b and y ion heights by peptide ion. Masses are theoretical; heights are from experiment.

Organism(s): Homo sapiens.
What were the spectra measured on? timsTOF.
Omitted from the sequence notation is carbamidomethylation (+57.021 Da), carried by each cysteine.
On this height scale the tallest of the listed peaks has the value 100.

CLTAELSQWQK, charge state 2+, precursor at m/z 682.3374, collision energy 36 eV
274.122 100 b2 / 375.170 75 b3 / 461.251 61 y3 / 575.249 60 b5 / 589.309 47 y4 / 676.341 79 y5 /
688.333 60 b6 / 789.425 43 y6 / 918.468 41 y7 / 989.505 74 y8 / 1090.553 68 y9

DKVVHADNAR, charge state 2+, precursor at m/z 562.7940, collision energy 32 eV
343.198 78 b3 / 360.199 48 y3 / 442.266 41 b4 / 546.263 48 y5 / 579.325 20 b5 / 683.322 100 y6 /
765.389 73 b7 / 782.390 67 y7 / 881.459 72 y8

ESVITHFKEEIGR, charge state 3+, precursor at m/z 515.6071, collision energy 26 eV
474.267 20 y4 / 508.270 100 y8^2 / 558.793 49 y9^2 / 603.310 37 y5 / 615.336 96 y10^2 / 657.340 57 b11^2 /
664.870 45 y11^2 / 708.386 60 y12^2 / 731.405 66 y6 / 878.473 34 y7

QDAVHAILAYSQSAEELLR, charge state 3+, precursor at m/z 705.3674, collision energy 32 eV
401.287 28 y3 / 414.198 32 b4 / 424.735 83 b8^2 / 460.253 100 b9^2 / 473.254 55 y8^2 / 530.330 29 y4 /
541.785 74 b10^2 / 598.301 37 y10^2 / 622.294 34 b6 / 649.330 51 b12^2 / 659.372 72 y5 / 730.409 77 y6 /
735.378 18 b7 / 746.904 6 y13^2 / 792.886 80 b15^2 / 817.441 47 y7 / 848.462 67 b8 / 919.500 48 b9 /
936.005 29 y17^2 / 945.500 35 y8 / 1032.532 73 y9 / 1082.563 43 b10 / 1195.595 48 y10

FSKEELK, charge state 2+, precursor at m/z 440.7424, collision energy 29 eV
260.197 98 y2 / 363.203 90 b3 / 389.239 90 y3 / 492.245 70 b4 / 518.282 100 y4 / 646.377 29 y5 /
733.409 77 y6 / 734.372 39 b6

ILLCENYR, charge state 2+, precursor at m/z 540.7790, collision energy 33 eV
227.175 27 b2 / 452.225 22 y3 / 581.268 24 y4 / 741.298 20 y5 / 854.383 100 y6 / 967.467 19 y7

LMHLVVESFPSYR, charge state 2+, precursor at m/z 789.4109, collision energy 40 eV
382.191 100 b3 / 495.275 26 b4 / 522.267 19 y4 / 594.343 27 b5 / 669.336 16 y5 / 693.412 45 b6 /
756.367 30 y6 / 822.454 18 b7 / 885.410 18 y7 / 909.486 3 b8 / 984.479 34 y8 / 1083.547 26 y9 /
1196.631 16 y10

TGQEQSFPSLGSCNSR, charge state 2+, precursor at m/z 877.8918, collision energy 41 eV
262.151 73 y2 / 416.178 100 b4 / 680.278 54 y6 / 880.394 61 y8 / 1132.527 81 b11 / 1219.559 75 b12

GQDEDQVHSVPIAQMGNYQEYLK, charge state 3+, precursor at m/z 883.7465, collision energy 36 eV
260.197 100 y2 / 423.260 44 y3 / 548.239 53 b10^2 / 596.765 88 b11^2 / 637.298 33 y10^2 / 653.307 18 b12^2 /
672.816 58 y11^2 / 688.826 36 b13^2 / 772.311 30 b7 / 818.375 29 b15^2 / 939.464 57 y16^2 / 957.468 46 y7 /
1014.489 48 y8 / 1095.470 6 b10 / 1195.521 17 b21^2 / 1273.588 45 y10 / 1376.644 50 b13

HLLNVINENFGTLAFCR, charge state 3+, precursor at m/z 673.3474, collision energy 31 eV
335.150 23 y2 / 345.719 28 b6^2 / 364.234 20 b3 / 402.740 23 b7^2 / 467.261 39 b8^2 / 478.277 15 b4 /
482.218 47 y3 / 486.242 27 y8^2 / 524.283 33 b9^2 / 553.255 90 y4 / 577.346 77 b5 / 597.817 18 b10^2 /
626.328 60 b11^2 / 666.339 41 y5 / 676.852 36 b12^2 / 690.430 88 b6 / 767.387 45 y6 / 804.473 18 b7 /
824.408 100 y7 / 933.515 10 b8 / 971.477 42 y8 / 1047.558 16 b9 / 1085.520 12 y9 / 1194.627 13 b10 /
1328.605 11 y11

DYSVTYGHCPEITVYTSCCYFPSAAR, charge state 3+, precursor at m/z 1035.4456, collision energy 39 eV
246.156 53 y2 / 501.278 100 y5 / 609.755 31 y10^2 / 648.346 32 y6 / 655.261 25 b11^2 / 660.279 46 y11^2 /
711.803 60 b12^2 / 741.811 39 y12^2 / 762.327 36 b13^2 / 811.410 19 y7 / 811.861 35 b14^2 / 841.869 34 y14^2 /
893.393 42 b15^2 / 943.917 24 b16^2 / 971.440 37 y8 / 1131.471 51 y9 / 1218.503 13 y10 / 1302.529 40 b21^2 /
1319.551 15 y11 / 1320.569 28 y22^2 / 1413.620 13 y24^2 / 1422.599 27 b12

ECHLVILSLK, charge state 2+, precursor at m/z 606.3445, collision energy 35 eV
427.139 46 b3 / 460.313 100 y4 / 540.224 50 b4 / 573.397 30 y5 / 639.292 27 b5 / 672.465 32 y6 /
752.376 54 b6 / 785.549 59 y7 / 865.460 21 b7 / 922.608 30 y8

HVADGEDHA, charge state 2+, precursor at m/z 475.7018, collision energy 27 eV
237.135 38 b2 / 423.199 36 b4 / 528.205 39 y5 / 609.263 24 b6 / 643.232 25 y6 / 714.269 100 y7 /
724.290 43 b7 / 813.337 52 y8